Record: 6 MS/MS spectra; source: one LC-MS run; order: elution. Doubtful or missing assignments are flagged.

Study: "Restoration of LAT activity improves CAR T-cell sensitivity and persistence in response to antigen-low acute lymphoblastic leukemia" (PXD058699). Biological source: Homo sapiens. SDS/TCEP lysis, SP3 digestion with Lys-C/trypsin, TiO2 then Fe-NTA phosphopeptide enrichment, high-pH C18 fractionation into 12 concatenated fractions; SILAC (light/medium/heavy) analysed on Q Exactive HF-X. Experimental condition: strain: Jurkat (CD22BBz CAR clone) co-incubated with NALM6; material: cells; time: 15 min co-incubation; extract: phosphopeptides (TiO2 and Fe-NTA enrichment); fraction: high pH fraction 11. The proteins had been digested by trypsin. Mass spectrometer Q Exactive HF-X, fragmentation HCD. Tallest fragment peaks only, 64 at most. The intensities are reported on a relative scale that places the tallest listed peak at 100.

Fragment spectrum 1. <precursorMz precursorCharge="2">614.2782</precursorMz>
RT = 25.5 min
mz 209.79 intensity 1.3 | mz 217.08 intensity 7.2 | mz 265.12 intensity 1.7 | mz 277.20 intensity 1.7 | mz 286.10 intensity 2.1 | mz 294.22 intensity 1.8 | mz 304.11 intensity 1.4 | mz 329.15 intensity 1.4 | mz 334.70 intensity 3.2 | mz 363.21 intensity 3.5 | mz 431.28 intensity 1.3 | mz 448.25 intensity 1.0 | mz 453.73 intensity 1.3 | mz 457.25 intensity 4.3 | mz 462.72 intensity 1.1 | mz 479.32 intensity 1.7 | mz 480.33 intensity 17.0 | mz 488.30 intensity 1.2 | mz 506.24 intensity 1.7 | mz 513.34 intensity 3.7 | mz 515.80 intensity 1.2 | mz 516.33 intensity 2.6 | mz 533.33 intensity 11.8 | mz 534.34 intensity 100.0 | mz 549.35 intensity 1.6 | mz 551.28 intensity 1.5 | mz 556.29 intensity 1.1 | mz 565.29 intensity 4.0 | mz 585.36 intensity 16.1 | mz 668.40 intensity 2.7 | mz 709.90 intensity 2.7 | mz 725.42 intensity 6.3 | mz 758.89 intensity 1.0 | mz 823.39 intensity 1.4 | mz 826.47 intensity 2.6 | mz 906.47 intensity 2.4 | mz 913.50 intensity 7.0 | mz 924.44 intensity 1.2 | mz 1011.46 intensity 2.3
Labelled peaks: 294.22 (y2); 431.28 (y3); 488.30 (y4); 585.36 (y5); 823.39 (y7); 924.44 (y8); 462.72 (y8(2+)); 506.24 (y9(2+)); 217.08 (b2); 304.11 (b3); 277.20 (y2-NH3); 668.40 (y6-H3PO4); 334.70 (y6-H3PO4(2+)); 725.42 (y7-H3PO4); 363.21 (y7-H3PO4(2+)); 826.47 (y8-H3PO4); 913.50 (y9-H3PO4); 457.25 (y9-H3PO4(2+)); 286.10 (b3-H2O); 565.29 (p-H3PO4(2+))
Plausible peptides:
#1 SESTGT(+79.97)PGHLR(+6.02) (0.99)

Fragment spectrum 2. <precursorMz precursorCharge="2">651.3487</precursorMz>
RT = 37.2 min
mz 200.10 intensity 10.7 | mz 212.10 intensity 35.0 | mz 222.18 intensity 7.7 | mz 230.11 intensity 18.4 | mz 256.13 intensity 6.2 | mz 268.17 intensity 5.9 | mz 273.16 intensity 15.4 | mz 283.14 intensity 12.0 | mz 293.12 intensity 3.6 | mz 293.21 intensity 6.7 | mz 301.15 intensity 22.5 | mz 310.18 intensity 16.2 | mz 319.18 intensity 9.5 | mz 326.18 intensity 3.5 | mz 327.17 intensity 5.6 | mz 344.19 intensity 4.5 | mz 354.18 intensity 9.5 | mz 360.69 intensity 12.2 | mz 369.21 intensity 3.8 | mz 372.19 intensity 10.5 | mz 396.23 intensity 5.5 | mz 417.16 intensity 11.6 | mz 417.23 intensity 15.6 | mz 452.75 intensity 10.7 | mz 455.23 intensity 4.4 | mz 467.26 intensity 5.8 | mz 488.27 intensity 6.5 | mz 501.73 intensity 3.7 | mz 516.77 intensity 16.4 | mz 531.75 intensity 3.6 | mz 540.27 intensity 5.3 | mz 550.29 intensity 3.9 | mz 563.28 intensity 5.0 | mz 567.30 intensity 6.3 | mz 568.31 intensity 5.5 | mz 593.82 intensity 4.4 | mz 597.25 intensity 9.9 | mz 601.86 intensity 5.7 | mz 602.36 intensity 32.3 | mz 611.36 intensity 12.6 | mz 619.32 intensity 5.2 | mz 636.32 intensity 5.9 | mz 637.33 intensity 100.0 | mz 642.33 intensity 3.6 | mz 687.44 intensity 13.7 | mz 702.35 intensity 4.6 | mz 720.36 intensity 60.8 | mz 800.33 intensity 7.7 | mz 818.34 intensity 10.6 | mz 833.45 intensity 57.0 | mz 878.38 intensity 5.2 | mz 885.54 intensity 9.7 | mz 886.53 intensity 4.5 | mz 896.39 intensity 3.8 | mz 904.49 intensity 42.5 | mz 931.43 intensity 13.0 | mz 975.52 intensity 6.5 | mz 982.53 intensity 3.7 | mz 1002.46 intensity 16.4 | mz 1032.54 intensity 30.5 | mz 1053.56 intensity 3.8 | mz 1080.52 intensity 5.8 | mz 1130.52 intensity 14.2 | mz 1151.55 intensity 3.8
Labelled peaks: 222.18 (y2); 293.21 (y3); 687.44 (y7); 885.54 (y9); 417.16 (b3); 896.39 (b8); 1080.52 (b10); 1151.55 (b11); 319.18 (b3-H3PO4); 597.25 (b5-H2O); 878.38 (b8-H2O); 982.53 (b10-H3PO4); 531.75 (b10-H2O(2+)); 1053.56 (b11-H3PO4); 602.36 (p-H3PO4(2+)); 642.33 (p-H2O(2+))
Plausible peptides:
#1 SR(+6.02)S(+79.97)PTPPSIAAK(+4.03) (0.60)
#2 S(+79.97)R(+6.02)SPTPPSIAAK(+4.03) (0.15)
The site of the modification is ambiguous.

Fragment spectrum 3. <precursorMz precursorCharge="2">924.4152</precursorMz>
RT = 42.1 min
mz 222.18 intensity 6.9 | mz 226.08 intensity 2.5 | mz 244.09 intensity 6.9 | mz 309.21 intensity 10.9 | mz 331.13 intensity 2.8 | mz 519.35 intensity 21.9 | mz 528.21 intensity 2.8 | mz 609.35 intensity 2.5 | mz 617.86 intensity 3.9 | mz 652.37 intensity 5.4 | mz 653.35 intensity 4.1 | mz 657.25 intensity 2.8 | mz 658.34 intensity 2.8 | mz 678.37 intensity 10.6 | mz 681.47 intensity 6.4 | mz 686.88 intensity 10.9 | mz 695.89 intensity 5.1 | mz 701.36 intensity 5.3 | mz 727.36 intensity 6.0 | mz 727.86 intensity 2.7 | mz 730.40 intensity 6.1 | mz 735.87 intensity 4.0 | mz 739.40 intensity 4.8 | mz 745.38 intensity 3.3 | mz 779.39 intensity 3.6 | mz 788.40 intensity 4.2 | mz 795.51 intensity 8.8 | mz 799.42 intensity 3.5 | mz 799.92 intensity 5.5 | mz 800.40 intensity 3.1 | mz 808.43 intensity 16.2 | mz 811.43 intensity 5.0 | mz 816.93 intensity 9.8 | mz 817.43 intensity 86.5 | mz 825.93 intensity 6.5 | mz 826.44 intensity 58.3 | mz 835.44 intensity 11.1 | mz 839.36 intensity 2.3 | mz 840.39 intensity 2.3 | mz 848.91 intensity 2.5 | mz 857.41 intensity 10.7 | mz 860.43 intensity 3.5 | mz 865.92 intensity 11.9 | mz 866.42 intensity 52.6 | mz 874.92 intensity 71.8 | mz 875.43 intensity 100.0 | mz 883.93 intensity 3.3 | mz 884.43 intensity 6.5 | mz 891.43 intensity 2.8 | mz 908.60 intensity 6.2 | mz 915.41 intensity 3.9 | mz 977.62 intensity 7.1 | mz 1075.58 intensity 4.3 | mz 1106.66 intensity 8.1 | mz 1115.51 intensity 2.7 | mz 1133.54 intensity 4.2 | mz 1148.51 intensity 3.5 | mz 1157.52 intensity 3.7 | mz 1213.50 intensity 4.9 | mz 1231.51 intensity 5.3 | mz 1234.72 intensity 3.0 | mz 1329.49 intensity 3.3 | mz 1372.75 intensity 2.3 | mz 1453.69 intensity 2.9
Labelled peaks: 222.18 (y2); 309.21 (y3); 519.35 (y5); 681.47 (y6); 795.51 (y7); 908.60 (y8); 1075.58 (y9); 1329.49 (b11); 977.62 (y9-H3PO4); 1106.66 (y10-H3PO4); 1234.72 (y11-H3PO4); 617.86 (y11-H3PO4(2+)); 658.34 (y11-NH3(2+)); 701.36 (y12-H3PO4(2+)); 788.40 (y14-H3PO4(2+)); 244.09 (b3-H2O); 331.13 (b4-H2O); 1231.51 (b11-H3PO4); 875.43 (p-H3PO4(2+)); 915.41 (p-H2O(2+))
Plausible peptides:
#1 SSSSS(+79.97)QES(+79.97)LNR(+6.02)PLSAK(+4.03) (0.75)
#2 SSS(+79.97)SSQES(+79.97)LNR(+6.02)PLSAK(+4.03) (0.10)
#3 SSSS(+79.97)SQES(+79.97)LNR(+6.02)PLSAK(+4.03) (0.05)
The site of the modification is ambiguous.

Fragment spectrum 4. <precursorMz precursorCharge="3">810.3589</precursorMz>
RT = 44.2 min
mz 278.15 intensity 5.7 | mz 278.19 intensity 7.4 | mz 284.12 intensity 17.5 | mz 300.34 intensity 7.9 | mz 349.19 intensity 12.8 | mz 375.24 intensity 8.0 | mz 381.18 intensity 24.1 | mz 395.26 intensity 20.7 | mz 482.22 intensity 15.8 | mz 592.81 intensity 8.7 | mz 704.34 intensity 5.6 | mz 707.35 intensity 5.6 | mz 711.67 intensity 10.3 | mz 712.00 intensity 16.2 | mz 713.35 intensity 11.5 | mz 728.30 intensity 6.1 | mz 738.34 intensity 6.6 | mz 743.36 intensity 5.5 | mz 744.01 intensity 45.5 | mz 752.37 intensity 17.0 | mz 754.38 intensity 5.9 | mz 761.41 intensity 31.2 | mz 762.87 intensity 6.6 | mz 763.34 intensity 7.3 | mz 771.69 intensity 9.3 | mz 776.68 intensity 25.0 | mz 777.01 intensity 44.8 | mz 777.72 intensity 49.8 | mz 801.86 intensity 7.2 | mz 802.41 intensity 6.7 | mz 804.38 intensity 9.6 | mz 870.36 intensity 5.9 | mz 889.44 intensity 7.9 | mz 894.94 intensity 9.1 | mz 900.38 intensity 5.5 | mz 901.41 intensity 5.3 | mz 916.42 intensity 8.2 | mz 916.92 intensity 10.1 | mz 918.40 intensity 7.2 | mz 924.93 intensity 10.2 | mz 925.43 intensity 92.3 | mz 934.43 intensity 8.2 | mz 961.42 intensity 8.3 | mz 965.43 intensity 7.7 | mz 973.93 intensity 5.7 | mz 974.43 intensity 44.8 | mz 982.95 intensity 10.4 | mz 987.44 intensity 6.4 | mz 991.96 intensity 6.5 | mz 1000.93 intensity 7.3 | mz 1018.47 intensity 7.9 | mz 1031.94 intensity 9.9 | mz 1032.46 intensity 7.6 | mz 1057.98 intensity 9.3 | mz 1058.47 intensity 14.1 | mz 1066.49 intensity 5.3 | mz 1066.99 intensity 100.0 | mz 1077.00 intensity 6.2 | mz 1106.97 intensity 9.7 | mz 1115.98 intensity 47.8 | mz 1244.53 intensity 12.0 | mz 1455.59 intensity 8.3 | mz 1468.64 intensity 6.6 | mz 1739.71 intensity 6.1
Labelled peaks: 395.26 (y3); 763.34 (y7); 987.44 (y9); 974.43 (y17(2+)); 1031.94 (y18(2+)); 1115.98 (y20(2+)); 776.68 (y21(3+)); 801.86 (y14-NH3(2+)); 925.43 (y17-H3PO4(2+)); 965.43 (y17-H2O(2+)); 982.95 (y18-H3PO4(2+)); 1018.47 (y19-H3PO4(2+)); 1066.99 (y20-H3PO4(2+)); 278.15 (b3-H2O); 349.19 (b4-H2O); 284.12 (internal PAD); 381.18 (internal PPAD); 777.01 (y21(3+) 13C)
Plausible peptides:
#1 TPPADPAC(+57.02)PER(+6.02)EDSHGSGS(+79.97)PFK(+4.03) (0.65)
#2 TPPADPAC(+57.02)PER(+6.02)EDSHGS(+79.97)GSPFK(+4.03) (0.25)
The site of the modification is ambiguous.

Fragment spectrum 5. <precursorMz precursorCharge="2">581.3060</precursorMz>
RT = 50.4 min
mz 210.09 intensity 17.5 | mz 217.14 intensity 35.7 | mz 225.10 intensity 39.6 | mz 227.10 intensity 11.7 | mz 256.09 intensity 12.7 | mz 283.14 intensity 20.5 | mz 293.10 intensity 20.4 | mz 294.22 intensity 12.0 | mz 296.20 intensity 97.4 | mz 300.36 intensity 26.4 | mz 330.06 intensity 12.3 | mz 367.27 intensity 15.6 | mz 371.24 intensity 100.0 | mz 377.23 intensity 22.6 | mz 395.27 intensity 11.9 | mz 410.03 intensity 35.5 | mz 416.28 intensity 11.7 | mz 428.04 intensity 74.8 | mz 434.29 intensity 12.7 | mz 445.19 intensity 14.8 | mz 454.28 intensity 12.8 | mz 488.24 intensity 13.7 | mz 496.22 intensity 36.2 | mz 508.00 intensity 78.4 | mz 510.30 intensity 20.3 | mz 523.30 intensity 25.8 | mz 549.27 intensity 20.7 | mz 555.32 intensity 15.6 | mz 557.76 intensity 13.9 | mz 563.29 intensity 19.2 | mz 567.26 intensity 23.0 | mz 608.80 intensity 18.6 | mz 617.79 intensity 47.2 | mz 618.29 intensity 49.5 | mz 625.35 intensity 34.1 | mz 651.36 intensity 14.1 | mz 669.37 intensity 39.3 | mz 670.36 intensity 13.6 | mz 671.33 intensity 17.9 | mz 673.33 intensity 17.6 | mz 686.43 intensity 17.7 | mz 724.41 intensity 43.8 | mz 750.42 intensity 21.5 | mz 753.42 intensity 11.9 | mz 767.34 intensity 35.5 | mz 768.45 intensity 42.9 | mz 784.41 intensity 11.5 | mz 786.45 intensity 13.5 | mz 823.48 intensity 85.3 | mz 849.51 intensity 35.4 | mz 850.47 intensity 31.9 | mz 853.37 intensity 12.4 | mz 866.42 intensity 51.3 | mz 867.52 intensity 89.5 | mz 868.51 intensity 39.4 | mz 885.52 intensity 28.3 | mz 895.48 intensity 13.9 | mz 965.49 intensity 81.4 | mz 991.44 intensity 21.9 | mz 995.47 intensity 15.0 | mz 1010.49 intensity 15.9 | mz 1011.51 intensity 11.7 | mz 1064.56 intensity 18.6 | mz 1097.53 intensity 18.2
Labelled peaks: 371.24 (y3); 767.34 (y6); 866.42 (y7); 965.49 (y8); 1064.56 (y9); 296.20 (b3); 395.27 (b4); 454.28 (y4-H3PO4); 555.32 (y5-H3PO4); 669.37 (y6-H3PO4); 768.45 (y7-H3PO4); 867.52 (y8-H3PO4); 367.27 (a4)
Plausible peptides:
#1 PVVVNTT(+79.97)PVR (0.95)

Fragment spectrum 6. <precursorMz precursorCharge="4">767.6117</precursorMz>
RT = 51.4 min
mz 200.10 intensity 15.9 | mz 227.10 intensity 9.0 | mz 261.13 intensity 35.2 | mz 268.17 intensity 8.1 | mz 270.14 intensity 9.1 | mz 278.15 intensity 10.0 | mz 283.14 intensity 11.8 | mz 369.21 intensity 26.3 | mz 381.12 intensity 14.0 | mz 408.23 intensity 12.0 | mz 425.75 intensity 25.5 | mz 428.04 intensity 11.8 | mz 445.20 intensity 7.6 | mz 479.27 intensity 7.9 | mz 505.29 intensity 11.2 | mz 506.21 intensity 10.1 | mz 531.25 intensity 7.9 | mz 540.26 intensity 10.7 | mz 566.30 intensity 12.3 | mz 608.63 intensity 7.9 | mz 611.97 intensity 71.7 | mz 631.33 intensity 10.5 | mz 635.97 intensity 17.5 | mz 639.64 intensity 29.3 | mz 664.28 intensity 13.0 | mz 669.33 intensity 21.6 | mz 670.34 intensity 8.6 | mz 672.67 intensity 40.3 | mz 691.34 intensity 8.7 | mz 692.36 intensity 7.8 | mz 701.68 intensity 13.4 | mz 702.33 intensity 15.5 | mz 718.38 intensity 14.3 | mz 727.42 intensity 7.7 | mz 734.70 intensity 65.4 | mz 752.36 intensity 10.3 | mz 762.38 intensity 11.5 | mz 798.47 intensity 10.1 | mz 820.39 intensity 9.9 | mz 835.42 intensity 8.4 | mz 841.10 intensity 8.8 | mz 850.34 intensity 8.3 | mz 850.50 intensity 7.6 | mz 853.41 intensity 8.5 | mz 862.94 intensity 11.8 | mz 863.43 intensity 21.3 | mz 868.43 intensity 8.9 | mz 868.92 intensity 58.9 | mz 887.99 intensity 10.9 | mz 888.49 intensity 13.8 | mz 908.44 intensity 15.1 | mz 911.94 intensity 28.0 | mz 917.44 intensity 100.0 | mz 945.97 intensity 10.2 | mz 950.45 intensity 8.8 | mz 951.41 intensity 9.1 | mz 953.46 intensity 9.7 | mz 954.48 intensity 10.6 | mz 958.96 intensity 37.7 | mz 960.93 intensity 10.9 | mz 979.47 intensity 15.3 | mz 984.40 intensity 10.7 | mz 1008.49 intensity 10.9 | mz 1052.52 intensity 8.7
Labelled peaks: 506.21 (y4); 664.28 (y6); 850.34 (y8); 727.42 (b7); 798.47 (b8); 945.97 (b17(2+)); 408.23 (y4-H3PO4); 479.27 (y5-H3PO4); 566.30 (y6-H3PO4); 752.36 (y8-H3PO4); 853.41 (y9-H3PO4); 540.26 (y11-H3PO4(2+)); 951.41 (y17-NH3(2+))
Plausible peptides:
#1 AEK(+4.03)PPLSASS(+79.97)PQQR(+6.02)PPEPETGESAGTS(+79.97)R(+6.02) (0.40)
#2 AEK(+4.03)PPLSASS(+79.97)PQQR(+6.02)PPEPETGESAGT(+79.97)SR(+6.02) (0.20)
#3 AEK(+4.03)PPLSAS(+79.97)SPQQR(+6.02)PPEPETGESAGTS(+79.97)R(+6.02) (0.15)
#4 AEK(+4.03)PPLSAS(+79.97)SPQQR(+6.02)PPEPETGESAGT(+79.97)SR(+6.02) (0.05)
The site of the modification is ambiguous.